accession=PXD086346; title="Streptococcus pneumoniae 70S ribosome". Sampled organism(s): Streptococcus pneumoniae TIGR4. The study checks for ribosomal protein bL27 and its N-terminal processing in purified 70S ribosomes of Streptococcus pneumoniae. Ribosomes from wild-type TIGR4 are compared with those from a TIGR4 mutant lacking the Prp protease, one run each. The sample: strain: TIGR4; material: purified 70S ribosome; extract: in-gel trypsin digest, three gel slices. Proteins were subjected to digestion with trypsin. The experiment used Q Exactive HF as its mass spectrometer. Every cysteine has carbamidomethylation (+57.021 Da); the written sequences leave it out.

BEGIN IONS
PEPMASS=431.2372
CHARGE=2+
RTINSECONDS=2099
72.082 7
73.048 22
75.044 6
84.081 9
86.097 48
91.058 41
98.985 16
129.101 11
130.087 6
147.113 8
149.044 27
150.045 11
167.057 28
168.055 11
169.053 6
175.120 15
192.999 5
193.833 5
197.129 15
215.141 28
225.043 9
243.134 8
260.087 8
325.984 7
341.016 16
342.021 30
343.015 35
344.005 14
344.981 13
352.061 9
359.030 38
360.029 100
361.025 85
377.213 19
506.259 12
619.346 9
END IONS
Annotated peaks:
- 175.120: y1+
- 377.213: y3+
- 506.259: y4+
- 619.346: y5+
- 243.134: b2+
- 215.141: a2+
- 86.097: L/I immonium
Putative peptide: ELLETTR (confidence 95%)
Molecular formula: C36H64N10O14
Share of listed intensity explained: 19%
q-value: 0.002
Source protein: Glutamine--fructose-6-phosphate aminotransferase [isomerizing] (glmS, Q97SQ9)
Position in protein: 457-463
Order not shown by the fragments: E1-L2